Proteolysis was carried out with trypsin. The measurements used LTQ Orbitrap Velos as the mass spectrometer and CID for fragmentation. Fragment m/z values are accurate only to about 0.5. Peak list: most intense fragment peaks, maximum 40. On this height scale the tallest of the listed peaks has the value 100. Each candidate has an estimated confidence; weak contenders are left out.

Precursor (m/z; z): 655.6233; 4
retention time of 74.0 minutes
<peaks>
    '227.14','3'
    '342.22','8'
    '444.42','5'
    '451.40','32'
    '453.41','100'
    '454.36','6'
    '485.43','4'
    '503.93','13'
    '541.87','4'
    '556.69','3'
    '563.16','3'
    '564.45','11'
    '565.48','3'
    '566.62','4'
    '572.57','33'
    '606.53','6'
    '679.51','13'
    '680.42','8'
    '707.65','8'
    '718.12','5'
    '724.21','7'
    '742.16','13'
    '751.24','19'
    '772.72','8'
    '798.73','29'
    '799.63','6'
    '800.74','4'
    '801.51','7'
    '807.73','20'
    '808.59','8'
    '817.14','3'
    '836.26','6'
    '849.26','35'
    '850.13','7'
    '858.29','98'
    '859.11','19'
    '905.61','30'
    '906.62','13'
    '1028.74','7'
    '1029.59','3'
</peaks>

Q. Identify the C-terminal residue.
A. Lysine (K).

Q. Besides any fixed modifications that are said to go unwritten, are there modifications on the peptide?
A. Yes, as follows: an iTRAQ 8-plex tag on the N-terminus and an iTRAQ 8-plex tag on K18.

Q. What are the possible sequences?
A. (+304.21)-ILSTHLLESDSLTPEDLK(+304.21)
Probability correct: 0.99
Not ruled out: none found

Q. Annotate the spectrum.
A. 451.40 is y1; 564.45 is y2; 679.51 is y3; 808.59 is y4; 905.61 is y5; 453.41 is y5++; 503.93 is y6++; 485.43 is b6++; 541.87 is b7++; 606.53 is b8++; 707.65 is b10++; 751.24 is b11++; 807.73 is b12++; 858.29 is b13++; 1028.74 is b16++; 817.14 is y12-H2O++; 742.16 is b11-H2O++; 798.73 is b12-H2O++; 849.26 is b13-H2O++; 565.48 is y2 M+1

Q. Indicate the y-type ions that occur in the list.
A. y1, y2, y3, y4, y5 and y6.

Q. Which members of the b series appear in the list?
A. b6, b7, b8, b10, b11, b12, b13 and b16.